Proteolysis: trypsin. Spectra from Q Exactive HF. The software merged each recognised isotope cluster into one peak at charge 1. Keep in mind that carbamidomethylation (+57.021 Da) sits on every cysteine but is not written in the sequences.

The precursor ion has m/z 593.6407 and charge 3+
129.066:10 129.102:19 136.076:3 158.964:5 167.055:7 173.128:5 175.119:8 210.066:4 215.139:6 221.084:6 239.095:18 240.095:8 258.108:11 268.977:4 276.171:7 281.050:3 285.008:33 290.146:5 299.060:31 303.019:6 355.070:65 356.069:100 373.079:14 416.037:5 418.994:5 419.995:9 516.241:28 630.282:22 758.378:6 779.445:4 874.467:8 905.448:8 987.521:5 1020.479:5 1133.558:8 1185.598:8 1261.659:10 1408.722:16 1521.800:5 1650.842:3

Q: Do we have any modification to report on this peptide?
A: No, none to report.

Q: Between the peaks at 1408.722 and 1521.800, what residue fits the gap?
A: It works out to 113.078, which fits leucine or isoleucine (L/I) (residue mass 113.084).

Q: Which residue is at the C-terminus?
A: It is arginine (R).

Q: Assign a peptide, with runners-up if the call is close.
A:
1. GAEIFKLDFKNPEDR (99%)

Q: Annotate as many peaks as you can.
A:
- b2, 129.066
- y1, 175.119
- b3-H2O, 240.095
- b3, 258.108
- y2, 290.146
- y4, 516.241
- y5, 630.282
- y6, 758.378
- b8, 874.467
- y7, 905.448
- y8, 1020.479
- y9, 1133.558
- y10, 1261.659
- y11, 1408.722
- y12, 1521.800
- y13, 1650.842

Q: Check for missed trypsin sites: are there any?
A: Cleavage did not occur after K6 and K10; the total is 2.

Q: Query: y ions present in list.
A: y1, y2, y4, y5, y6, y7, y8, y9, y10, y11, y12 and y13.